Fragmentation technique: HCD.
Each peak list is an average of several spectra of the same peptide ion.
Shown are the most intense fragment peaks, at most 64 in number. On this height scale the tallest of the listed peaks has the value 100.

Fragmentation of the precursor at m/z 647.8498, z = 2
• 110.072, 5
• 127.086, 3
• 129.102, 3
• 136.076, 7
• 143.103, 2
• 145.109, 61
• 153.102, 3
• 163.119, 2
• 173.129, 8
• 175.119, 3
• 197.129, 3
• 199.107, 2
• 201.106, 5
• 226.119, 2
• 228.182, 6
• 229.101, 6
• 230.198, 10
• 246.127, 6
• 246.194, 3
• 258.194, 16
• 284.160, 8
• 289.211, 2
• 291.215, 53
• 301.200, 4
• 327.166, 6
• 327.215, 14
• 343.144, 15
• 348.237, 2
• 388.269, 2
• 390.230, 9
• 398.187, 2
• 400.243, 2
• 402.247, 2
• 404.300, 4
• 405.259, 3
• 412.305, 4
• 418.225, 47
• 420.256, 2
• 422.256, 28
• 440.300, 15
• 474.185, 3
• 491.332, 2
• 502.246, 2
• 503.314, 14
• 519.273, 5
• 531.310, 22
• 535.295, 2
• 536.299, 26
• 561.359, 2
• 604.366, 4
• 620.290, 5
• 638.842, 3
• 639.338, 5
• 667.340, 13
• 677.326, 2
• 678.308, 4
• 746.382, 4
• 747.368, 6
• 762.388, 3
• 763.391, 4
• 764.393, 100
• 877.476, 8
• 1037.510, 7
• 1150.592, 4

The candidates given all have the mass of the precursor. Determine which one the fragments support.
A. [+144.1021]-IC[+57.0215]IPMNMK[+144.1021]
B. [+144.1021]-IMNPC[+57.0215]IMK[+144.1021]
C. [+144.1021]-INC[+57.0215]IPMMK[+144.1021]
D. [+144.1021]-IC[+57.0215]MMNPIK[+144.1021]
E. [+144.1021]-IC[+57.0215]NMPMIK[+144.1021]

Which one? A, [+144.1021]-IC[+57.0215]IPMNMK[+144.1021]. b and y ion matches: 10 for A, 5 for B, 5 for C, 7 for D and 7 for E.

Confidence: confident, 99%
Fragment assignments:
mz,ion
145.11,cleaved tag
201.11,internal PM-CO
229.10,internal PM
230.20,a1
258.19,b1
291.22,y1
343.14,internal PMN
390.23,a2
418.23,b2
422.26,y2
474.19,internal PMNM
503.31,a3
531.31,b3
536.30,y3
638.84,prec-H2O 2+
639.34,prec-NH3 2+
667.34,y4
747.37,y5-NH3
764.39,y5
877.48,y6
1037.51,y7